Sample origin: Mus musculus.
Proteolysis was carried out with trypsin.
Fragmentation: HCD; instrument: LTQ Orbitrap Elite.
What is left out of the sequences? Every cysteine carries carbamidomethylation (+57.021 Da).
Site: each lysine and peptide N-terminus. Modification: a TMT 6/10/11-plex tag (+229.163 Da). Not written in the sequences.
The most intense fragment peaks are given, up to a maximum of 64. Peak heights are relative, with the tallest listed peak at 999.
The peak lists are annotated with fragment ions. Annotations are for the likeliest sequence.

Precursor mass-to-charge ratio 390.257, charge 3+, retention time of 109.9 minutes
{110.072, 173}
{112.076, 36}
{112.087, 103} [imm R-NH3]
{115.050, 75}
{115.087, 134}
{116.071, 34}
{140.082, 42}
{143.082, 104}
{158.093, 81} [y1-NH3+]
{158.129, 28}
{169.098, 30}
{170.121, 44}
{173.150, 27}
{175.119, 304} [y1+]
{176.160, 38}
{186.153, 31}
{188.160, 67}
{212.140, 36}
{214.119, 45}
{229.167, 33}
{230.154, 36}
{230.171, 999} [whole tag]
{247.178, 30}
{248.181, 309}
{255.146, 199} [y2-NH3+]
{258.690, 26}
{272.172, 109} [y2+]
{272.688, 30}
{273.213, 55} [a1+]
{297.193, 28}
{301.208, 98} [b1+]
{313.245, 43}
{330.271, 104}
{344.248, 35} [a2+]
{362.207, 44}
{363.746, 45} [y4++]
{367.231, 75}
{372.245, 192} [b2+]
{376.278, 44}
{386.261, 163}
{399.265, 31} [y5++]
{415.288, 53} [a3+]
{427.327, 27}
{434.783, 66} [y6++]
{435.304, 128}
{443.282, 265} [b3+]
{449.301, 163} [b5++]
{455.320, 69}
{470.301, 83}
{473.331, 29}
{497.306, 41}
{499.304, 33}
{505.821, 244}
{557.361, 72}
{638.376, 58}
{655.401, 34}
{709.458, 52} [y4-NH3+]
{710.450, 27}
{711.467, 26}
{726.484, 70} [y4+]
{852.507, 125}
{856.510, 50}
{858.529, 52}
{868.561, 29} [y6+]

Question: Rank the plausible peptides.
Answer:
* AAAPKPR [confident, 98%]